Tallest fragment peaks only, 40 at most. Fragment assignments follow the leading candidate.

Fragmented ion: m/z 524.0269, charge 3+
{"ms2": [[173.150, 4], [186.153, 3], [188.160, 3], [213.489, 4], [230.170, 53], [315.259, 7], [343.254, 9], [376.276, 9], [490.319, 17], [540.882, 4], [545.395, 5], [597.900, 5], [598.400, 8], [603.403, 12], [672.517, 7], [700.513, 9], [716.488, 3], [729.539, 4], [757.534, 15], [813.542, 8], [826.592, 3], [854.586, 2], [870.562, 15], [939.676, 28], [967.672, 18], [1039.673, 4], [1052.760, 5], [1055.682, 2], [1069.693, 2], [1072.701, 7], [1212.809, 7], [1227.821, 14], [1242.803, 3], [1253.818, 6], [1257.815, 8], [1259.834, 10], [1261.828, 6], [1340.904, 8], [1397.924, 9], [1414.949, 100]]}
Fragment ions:
- 230.170: intact tag
- 315.259: a1
- 343.254: b1
- 376.276: y1
- 490.319: y2
- 540.882: b6(2+)
- 597.900: b7(2+)
- 603.403: y3
- 672.517: a2
- 700.513: b2
- 716.488: y4
- 729.539: a3
- 757.534: b3
- 813.542: y5
- 826.592: a4
- 854.586: b4
- 870.562: y6
- 939.676: a5
- 967.672: b5
- 1227.821: y7
Putative peptide: [TMT6plex]-LK[TMT6plex]GPLLNK[TMT6plex]
Conf.: 99%
Mods: a TMT 6/10/11-plex tag on the N-terminus, a TMT 6/10/11-plex tag on K2 and a TMT 6/10/11-plex tag on K8
Molecular formula: C65[13C]12H135N14[15N]3O16
Theoretical neutral mass: 1569.0586 Da
Precursor error: +0.2 ppm
Matched intensity: 54%
Bond coverage: 7 of 7
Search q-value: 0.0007
Source protein: Complement C3 (C3, P01024)
Position in protein: 1202-1209
Taxon: Homo sapiens
Observed mass: 1569.059 Da

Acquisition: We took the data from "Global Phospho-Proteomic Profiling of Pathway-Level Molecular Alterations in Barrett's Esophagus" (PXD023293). Biological source: Homo sapiens. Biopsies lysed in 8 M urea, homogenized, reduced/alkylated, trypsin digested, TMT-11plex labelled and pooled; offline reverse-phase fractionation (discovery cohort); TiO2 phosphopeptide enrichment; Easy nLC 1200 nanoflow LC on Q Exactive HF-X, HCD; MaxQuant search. Recorded for this sample: material: esophageal biopsy; multiplexed: Barrett's esophagus, paired adjacent normal and non-Barrett's control biopsies. The proteins had been digested by trypsin. Acquisition instrument: Q Exactive HF-X. Fragment peaks have been charge-reduced to 1+ wherever their charge could be determined.